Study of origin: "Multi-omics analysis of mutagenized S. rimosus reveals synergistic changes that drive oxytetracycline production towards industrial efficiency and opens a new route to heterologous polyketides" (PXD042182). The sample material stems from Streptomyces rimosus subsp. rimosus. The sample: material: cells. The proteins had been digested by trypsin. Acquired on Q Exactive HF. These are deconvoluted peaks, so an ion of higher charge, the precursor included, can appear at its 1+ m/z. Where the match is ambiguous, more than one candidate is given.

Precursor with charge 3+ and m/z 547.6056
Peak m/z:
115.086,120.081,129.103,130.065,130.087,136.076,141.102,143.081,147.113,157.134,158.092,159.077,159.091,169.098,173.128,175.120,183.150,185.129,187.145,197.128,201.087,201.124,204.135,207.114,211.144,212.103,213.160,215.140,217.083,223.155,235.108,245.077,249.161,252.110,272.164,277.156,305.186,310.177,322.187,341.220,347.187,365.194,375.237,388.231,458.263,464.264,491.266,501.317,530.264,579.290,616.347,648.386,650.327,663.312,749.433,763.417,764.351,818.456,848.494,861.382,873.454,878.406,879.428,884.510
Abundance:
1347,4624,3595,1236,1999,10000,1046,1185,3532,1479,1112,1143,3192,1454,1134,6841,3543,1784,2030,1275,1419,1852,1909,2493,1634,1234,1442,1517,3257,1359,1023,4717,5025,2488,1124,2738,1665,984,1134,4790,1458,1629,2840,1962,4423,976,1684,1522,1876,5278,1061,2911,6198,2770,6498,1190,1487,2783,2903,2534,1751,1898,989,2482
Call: HNIVDALNTGDWTGK
Confidence: very high
Other candidates: nothing close
Modified residues: none
Formula: C71H109N21O24
Theoretical neutral mass: 1639.7954 Da
Error: -0.3 ppm
Share of listed intensity explained: 29%
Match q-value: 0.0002
Protein match: Malyl-CoA lyase (mcl1, A0ABY3Z085)
Protein positions: 62-76
Taxon: Streptomyces rimosus
Precursor neutral mass: 1639.795 Da
Peaks accounted for: y1-H2O = 129.103; y1-NH3 = 130.087; y1 = 147.113; imm(W) = 159.091; y2 = 204.135; b2 = 252.110; y3 = 305.186; b3-H2O = 347.187; b3 = 365.194; b4 = 464.264; y4 = 491.266; b5 = 579.290; b6 = 650.327; y6 = 663.312; b7 = 763.417; y7 = 764.351; y8-NH3 = 861.382; y8 = 878.406